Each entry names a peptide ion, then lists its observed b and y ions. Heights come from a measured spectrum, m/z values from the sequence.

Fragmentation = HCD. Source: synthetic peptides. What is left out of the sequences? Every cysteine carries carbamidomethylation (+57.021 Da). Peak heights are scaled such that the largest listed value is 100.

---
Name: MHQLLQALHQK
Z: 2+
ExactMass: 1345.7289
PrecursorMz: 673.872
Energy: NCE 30
Mz: [269.107, 397.165, 608.352, 1078.637, 950.578, 412.230, 837.494, 510.249, 596.352, 275.171, 623.333, 147.113, 724.410, 600.819, 822.429, 525.314, 935.513]
h: [100, 44, 28, 25, 25, 24, 19, 16, 15, 11, 11, 11, 6, 5, 4, 3, 3]
annotation: ["b2", "b3", "y10²⁺", "y9", "y8", "y3", "y7", "b4", "y5", "y2", "b5", "y1", "y6", "b10²⁺", "b7", "y4", "b8"]

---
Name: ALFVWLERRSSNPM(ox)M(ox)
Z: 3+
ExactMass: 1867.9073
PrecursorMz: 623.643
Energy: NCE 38
Mz: [778.920, 730.394, 166.053, 185.128, 332.197, 410.141, 769.366, 842.900, 719.832, 313.089, 673.372, 852.438, 586.340]
h: [100, 84, 81, 48, 23, 16, 10, 10, 9, 8, 7, 5, 4]
annotation: ["b13²⁺", "b12²⁺", "y1", "b2", "b3", "y3", "y12²⁺", "y13²⁺", "y11²⁺", "y2", "b11²⁺", "b14²⁺", "b9²⁺"]

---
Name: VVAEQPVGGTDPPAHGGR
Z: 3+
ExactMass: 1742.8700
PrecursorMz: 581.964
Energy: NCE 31
Mz: [691.363, 609.305, 346.185, 199.144, 511.244, 1021.481, 773.374, 270.181, 594.311, 560.778, 673.334, 399.224, 1217.602, 806.390, 289.162, 297.659, 426.221, 964.460, 454.223, 497.258]
h: [100, 92, 76, 39, 28, 24, 20, 18, 15, 11, 11, 9, 7, 7, 7, 6, 5, 5, 5, 4]
annotation: ["y7", "y13²⁺", "y7²⁺", "b2", "y11²⁺", "y11", "y16²⁺", "b3", "y6", "y12²⁺", "y14²⁺", "b4", "y13", "y8", "y3", "y6²⁺", "y4", "y10", "y9²⁺", "y5"]

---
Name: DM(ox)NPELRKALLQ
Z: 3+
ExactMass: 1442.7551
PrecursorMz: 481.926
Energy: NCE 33
Mz: [147.076, 534.332, 591.354, 263.070, 260.160, 421.285, 664.871, 377.113, 485.806, 841.562, 536.266, 592.808, 1067.657, 970.604, 728.478, 649.350, 373.245, 572.377, 364.742]
h: [100, 88, 62, 38, 25, 16, 15, 8, 4, 4, 3, 3, 2, 2, 2, 1, 1, 1, 1]
annotation: ["y1", "y9²⁺", "y10²⁺", "b2", "y2", "y7²⁺", "y11²⁺", "b3", "y8²⁺", "y7", "b9²⁺", "b10²⁺", "y9", "y8", "y6", "b11²⁺", "y3", "y5", "y6²⁺"]

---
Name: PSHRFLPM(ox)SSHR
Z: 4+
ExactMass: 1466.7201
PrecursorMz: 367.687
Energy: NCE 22
Mz: [457.563, 369.706, 365.669, 486.242, 312.178, 428.552, 418.232, 399.210, 491.750, 175.119, 185.092, 535.266, 328.169, 382.866, 422.211, 243.625, 279.157, 200.109, 738.405, 357.180, 573.795, 633.277, 239.630, 730.330]
h: [100, 62, 39, 38, 34, 29, 20, 15, 12, 11, 9, 6, 6, 5, 5, 4, 4, 4, 4, 4, 4, 3, 3, 3]
annotation: ["y11³⁺", "b6²⁺", "y6²⁺", "y4", "y2", "y10³⁺", "b7²⁺", "y3", "b8²⁺", "y1", "b2", "b9²⁺", "b8³⁺", "y9³⁺", "y7²⁺", "y4²⁺", "b7³⁺", "y3²⁺", "b6", "b9³⁺", "y9²⁺", "y5", "b4²⁺", "y6"]

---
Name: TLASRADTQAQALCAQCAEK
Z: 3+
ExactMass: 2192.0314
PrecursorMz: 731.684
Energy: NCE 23
Mz: [607.810, 866.349, 979.434, 572.291, 1050.471, 706.319, 989.957, 1015.517, 664.352, 944.480, 507.223, 635.282, 508.262, 147.113, 1178.529, 490.220, 215.139, 1214.612, 472.743, 525.739, 589.768, 715.373, 625.287, 433.678, 1143.575, 744.367, 1023.970, 1249.566, 1327.696, 276.155, 843.915, 779.886, 347.193, 816.421, 923.930]
h: [100, 79, 52, 48, 36, 31, 29, 25, 24, 20, 19, 18, 17, 16, 15, 14, 13, 12, 12, 11, 11, 10, 10, 9, 9, 7, 5, 4, 4, 4, 4, 4, 3, 3, 3]
annotation: ["b12²⁺", "y7", "y8", "b11²⁺", "y9", "y6", "y18²⁺", "b10", "b13²⁺", "b9", "y4", "y5", "b10²⁺", "y1", "y10", "y8²⁺", "b2", "b12", "b9²⁺", "y9²⁺", "y10²⁺", "b7", "y11²⁺", "y7²⁺", "b11", "b14²⁺", "b19²⁺", "y11", "b13", "y2", "b16²⁺", "b15²⁺", "y3", "b8", "b17²⁺"]

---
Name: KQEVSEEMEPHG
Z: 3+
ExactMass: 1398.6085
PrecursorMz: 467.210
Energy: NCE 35
Mz: [310.151, 213.098, 570.234, 485.272, 572.304, 701.346, 439.194, 386.203, 350.142, 699.277, 830.389, 257.161, 286.656, 285.621]
h: [100, 52, 42, 28, 28, 19, 19, 17, 16, 13, 11, 8, 5, 4]
annotation: ["y3", "y2", "y5", "b4", "b5", "b6", "y4", "b3", "y6²⁺", "y6", "b7", "b2", "b5²⁺", "y5²⁺"]

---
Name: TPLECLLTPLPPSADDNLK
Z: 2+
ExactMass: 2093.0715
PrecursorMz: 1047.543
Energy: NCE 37
Mz: [956.468, 859.416, 1166.605, 441.234, 312.192, 601.265, 714.349, 199.108, 489.267, 374.240, 1267.653, 762.363, 675.331, 147.113, 604.294, 827.429, 827.433, 1069.552, 260.197]
h: [100, 15, 14, 12, 9, 8, 8, 7, 7, 6, 6, 5, 5, 4, 2, 2, 2, 2, 2]
annotation: ["y9", "y8", "y11", "b4", "b3", "b5", "b6", "b2", "y4", "y3", "y12", "y7", "y6", "y1", "y5", "y15²⁺", "b7", "y10", "y2"]

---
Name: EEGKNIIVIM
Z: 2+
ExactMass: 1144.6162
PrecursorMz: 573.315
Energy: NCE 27
Mz: [883.488, 263.142, 150.058, 784.420, 442.248, 671.336, 996.572, 392.714, 362.211, 498.790, 259.092, 887.538, 558.252, 444.209, 336.172]
h: [100, 76, 37, 35, 23, 15, 14, 12, 5, 4, 4, 3, 2, 1, 1]
annotation: ["b8", "y2", "y1", "b7", "b8²⁺", "b6", "b9", "b7²⁺", "y3", "b9²⁺", "b2", "y8", "b5", "b4", "b6²⁺"]

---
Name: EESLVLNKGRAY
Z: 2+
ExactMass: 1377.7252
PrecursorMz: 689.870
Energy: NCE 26
Mz: [821.463, 182.081, 708.379, 560.827, 920.531, 466.241, 594.336, 1120.647, 346.124, 459.209, 563.814, 517.311, 625.349, 558.277, 259.092, 460.769, 1033.615, 411.235, 409.219, 671.361, 253.118]
h: [100, 91, 57, 54, 52, 28, 19, 18, 18, 17, 14, 13, 13, 13, 11, 9, 7, 4, 3, 3, 2]
annotation: ["y7", "y1", "y6", "y10²⁺", "y8", "y4", "y5", "y10", "b3", "b4", "b10²⁺", "y9²⁺", "y11²⁺", "b5", "b2", "y8²⁺", "y9", "y7²⁺", "y3", "b6", "y2"]

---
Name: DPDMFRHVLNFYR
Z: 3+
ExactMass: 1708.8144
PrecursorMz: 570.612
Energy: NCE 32
Mz: [749.375, 691.861, 712.378, 175.119, 599.294, 626.341, 328.114, 213.087, 450.195, 552.807, 899.383, 485.251, 811.446, 797.901, 556.271, 762.324, 948.505]
h: [100, 57, 43, 37, 32, 30, 16, 14, 14, 12, 12, 9, 9, 8, 7, 7, 5]
annotation: ["y11²⁺", "y10²⁺", "y5", "y1", "y4", "y9²⁺", "b3", "b2", "b7²⁺", "y8²⁺", "b7", "y3", "y6", "y12²⁺", "b9²⁺", "b6", "y7"]

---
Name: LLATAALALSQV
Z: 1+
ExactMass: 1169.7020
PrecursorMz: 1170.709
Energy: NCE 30
Mz: [541.334, 725.456, 654.419, 470.297, 298.213, 838.540, 333.177, 227.175, 399.260, 246.145, 630.382, 446.261, 925.572, 517.298, 701.419]
h: [100, 61, 58, 27, 21, 8, 8, 8, 8, 6, 4, 4, 3, 3, 1]
annotation: ["b6", "b8", "b7", "b5", "b3", "b9", "y3", "b2", "b4", "y2", "y6", "y4", "b10", "y5", "y7"]

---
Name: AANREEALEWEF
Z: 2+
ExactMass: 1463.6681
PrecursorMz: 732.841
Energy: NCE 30
Mz: [984.474, 855.432, 1170.554, 742.348, 671.311, 166.086, 650.302, 1299.596, 585.781, 295.129, 481.208, 492.741, 542.268, 413.226, 371.678, 428.220, 143.081, 1322.601]
h: [100, 30, 27, 15, 13, 12, 6, 6, 6, 5, 4, 3, 3, 2, 2, 2, 1, 1]
annotation: ["b9", "b8", "b10", "b7", "b6", "y1", "b11²⁺", "b11", "b10²⁺", "y2", "y3", "b9²⁺", "b5", "b4", "b7²⁺", "b8²⁺", "b2", "y10"]